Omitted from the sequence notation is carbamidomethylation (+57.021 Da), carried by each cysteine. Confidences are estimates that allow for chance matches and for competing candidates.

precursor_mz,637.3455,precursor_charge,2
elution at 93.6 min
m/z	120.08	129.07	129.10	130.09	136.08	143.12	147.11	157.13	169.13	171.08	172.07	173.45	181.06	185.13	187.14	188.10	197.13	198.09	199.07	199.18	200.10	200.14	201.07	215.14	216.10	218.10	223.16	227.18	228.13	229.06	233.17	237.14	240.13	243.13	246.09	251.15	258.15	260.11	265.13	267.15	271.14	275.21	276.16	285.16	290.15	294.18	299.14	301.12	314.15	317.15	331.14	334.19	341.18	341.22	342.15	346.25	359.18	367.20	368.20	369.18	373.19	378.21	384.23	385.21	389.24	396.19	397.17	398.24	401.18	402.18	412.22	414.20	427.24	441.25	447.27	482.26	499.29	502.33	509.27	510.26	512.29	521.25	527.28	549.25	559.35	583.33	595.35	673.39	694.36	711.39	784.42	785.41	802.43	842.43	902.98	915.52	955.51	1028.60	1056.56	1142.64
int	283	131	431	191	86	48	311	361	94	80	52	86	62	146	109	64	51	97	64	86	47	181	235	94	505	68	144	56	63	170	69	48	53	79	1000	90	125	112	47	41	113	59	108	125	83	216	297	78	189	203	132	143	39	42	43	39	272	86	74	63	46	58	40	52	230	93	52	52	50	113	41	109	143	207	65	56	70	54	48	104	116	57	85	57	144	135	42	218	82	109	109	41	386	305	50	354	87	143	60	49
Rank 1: MNLLENGLLEK - very strong, 99%
Formula: C55H96N14O18S; Theoretical neutral mass: 1272.6748 Da; Explained intensity: 38%; From protein: ParB/Sulfiredoxin domain-containing protein (HMPREF0397_1791, D5RF06); Residues whose order the peaks leave open: none
Fragment matches: 147.11 (y1), 276.16 (y2), 389.24 (y3), 502.33 (y4), 559.35 (y5), 673.39 (y6), 802.43 (y7), 915.52 (y8), 1028.60 (y9), 1142.64 (y10), 246.09 (b2), 359.18 (b3), 129.10 (y1-H2O), 130.09 (y1-NH3), 258.15 (y2-H2O), 784.42 (y7-H2O), 785.41 (y7-NH3), 229.06 (b2-NH3), 342.15 (b3-NH3), 218.10 (a2), 285.16 (int. NGL), 301.12 (int. ENG), 341.22 (int. NLL), 398.24 (int. NGLL), 414.20 (int. LENG)

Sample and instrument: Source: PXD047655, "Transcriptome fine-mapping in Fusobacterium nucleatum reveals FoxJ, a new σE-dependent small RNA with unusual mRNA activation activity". This sample is of Fusobacterium nucleatum subsp. nucleatum ATCC 23726 origin. Proteins were digested with trypsin. MS instrument: Orbitrap Fusion | fragmentation: HCD.